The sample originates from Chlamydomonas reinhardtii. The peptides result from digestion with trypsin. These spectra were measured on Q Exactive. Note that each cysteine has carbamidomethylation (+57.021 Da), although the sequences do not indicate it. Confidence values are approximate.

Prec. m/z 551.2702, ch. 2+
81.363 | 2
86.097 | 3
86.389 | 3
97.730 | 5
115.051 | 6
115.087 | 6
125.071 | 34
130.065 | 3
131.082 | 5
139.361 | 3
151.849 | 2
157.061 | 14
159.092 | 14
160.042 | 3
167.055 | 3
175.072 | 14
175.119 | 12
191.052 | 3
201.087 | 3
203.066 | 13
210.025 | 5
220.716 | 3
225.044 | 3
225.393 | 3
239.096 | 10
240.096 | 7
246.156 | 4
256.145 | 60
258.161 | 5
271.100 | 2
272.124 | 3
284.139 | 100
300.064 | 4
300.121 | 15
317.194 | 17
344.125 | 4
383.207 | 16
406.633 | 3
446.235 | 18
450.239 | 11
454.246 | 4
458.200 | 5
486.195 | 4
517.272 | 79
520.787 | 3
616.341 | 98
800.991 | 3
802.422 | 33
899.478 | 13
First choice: SDPWVAEAAR (99%)
Modified residues: none
Formula: C48H72N14O16
Calculated mass: 1100.5251 Da
Mass error: +0.7 ppm
Protein match: Mitochondrial ribosomal protein S17 (CHLRE_07g337800v5, A0A2K3DKB4)
Residues: 142-151
Fragment matches:
284.139 int PW
616.341 y6
517.272 y5
256.145 int PW-CO
802.422 y7
446.235 y4
317.194 y3
383.207 int PWV
300.121 b3
159.092 imm(W)
175.072 a2
899.478 y8
203.066 b2
175.119 y1
450.239 y8 2+
458.200 a4
246.156 y2
454.246 int PWVA
486.195 b4
272.124 a3
201.087 int AE